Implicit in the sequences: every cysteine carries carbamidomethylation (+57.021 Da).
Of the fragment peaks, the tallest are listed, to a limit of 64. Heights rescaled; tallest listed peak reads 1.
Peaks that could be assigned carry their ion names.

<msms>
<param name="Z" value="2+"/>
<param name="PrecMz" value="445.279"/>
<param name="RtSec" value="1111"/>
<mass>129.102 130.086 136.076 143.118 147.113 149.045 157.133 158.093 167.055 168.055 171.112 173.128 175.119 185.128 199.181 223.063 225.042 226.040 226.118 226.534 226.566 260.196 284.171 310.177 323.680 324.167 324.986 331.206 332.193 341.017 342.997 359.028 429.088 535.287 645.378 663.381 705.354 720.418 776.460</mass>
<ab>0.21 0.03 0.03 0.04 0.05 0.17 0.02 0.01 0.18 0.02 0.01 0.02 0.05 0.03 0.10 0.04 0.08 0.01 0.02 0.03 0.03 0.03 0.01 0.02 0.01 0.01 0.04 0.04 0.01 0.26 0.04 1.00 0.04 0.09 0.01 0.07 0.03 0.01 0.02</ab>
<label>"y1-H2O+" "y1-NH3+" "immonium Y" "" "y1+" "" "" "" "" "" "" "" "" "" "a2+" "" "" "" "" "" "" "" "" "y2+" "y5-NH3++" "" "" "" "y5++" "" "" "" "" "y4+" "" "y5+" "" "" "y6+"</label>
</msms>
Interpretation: LIKPQYK (probable, 85%); alternatively something unlisted (outside chance, 15%)
Mods: none | Backbone bonds with an ion: 5 of 6 | Taxon: Fervidobacterium changbaicum | Measured neutral mass: 888.543 Da | Specificity: one end was not made by the enzyme | Stretches of unproven order: P4-Q5

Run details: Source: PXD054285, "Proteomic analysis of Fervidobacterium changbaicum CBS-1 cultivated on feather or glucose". The biological source of the sample is Fervidobacterium changbaicum. Sample conditions: strain: CBS-1; genome: CP026721. Proteolytic enzyme: trypsin. Acquisition was done on Orbitrap Exploris 480.